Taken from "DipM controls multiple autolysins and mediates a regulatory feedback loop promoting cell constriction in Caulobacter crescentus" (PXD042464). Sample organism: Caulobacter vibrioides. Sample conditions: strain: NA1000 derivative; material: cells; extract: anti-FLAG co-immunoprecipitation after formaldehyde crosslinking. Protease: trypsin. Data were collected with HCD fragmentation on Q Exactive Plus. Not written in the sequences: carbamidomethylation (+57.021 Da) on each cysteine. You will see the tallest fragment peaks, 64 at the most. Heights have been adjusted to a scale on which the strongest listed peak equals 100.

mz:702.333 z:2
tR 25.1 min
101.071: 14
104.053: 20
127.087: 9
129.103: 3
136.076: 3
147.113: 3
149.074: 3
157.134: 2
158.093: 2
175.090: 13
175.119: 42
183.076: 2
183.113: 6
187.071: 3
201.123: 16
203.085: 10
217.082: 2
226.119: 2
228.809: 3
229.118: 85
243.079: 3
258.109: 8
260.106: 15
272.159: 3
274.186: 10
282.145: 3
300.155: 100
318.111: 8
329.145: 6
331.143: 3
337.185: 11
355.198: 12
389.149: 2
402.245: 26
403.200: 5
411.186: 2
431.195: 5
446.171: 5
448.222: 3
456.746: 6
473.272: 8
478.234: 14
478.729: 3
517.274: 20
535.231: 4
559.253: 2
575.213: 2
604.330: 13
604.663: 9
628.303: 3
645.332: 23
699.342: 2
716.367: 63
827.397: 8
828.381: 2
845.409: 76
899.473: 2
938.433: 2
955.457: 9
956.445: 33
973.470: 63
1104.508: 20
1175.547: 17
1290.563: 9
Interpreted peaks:
y1 +R 175.12
y2 +V 274.19
y3 +Q 402.25
y4 +D 517.27
y5 +Q 645.33
y6 +A 716.37
y7 +E 845.41
y8 +Q 973.47
y9 +M 1104.51
y10 +A 1175.55
y11 +D 1290.56
b2 +LD 229.12
b3 +A 300.16
b4 +M 431.20
b5 +Q 559.25
y1-NH3 158.09
y5-NH3 628.30
y6-NH3 699.34
y7-H2O 827.40
y7-NH3 828.38
y8-H2O 955.46
y8-NH3 956.45
y8-H2O^2+ 478.23
y8-NH3^2+ 478.73
b3-H2O 282.15
a2 201.12
a3 272.16
a4 403.20
internal-AM-CO 175.09
internal-DA 187.07
internal-AM 203.09
internal-QE 258.11
internal-MQ 260.11
internal-DAM 318.11
internal-QEA 329.15
internal-AMQ 331.14
internal-MQE 389.15
internal-DAMQ 446.17
imm Q 101.07
imm M 104.05
Call: LDAMQEAQDQVR (confidence 99%)
PTMs: none
Formula: C56H94N18O22S
Theoretical neutral mass: 1402.6511 Da
Explained intensity: 87%
Backbone bonds with an ion: 11 of 11
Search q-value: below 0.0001
Protein match: Intermediate filament-like cell shape determinant creS (creS, A0A0H3CD98)
Organism: Caulobacter vibrioides
Observed mass: 1402.651 Da
Residues the ladder does not order: none